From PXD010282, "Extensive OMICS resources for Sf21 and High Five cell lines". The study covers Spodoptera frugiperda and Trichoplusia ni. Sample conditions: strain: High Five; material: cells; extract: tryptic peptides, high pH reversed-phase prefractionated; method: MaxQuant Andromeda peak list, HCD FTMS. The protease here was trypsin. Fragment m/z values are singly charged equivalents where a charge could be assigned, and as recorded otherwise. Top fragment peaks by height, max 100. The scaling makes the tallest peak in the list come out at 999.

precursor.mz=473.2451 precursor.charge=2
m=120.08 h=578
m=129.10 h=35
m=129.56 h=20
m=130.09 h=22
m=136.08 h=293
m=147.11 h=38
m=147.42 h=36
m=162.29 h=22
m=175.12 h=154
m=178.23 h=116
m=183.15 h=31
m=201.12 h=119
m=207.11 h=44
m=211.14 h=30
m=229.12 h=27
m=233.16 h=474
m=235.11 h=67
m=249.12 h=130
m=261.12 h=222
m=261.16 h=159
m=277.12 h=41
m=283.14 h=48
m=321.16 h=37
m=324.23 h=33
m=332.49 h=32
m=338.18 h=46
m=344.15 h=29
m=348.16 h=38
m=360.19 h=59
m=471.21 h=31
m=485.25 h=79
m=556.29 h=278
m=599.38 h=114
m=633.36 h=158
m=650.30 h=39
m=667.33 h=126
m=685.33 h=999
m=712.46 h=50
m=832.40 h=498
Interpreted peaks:
y1 +R	175.12
y2 +Y	338.18
y3 +F	485.25
y4 +A	556.29
y5 +E	685.33
y6 +F	832.40
b2 +LF	261.16
y2-NH3	321.16
y5-H2O	667.33
a2	233.16
int FE-CO	249.12
int FE	277.12
int FEA	348.16
imm. F	120.08
imm. Y	136.08
Rank 1: LFEAFYR [99%]
Elemental formula: C47H64N10O11 | Monoisotopic mass: 944.4756 Da | Precursor mass error: +0.0 ppm | Matched intensity: 73% | Cleavages seen: 6 of 6 | Protein match: Cullin-2 (LOC113502276, A0A7E5WGP3) | Protein positions: 588-594 | Protein's organism: Trichoplusia ni | Neutral mass: 944.476 Da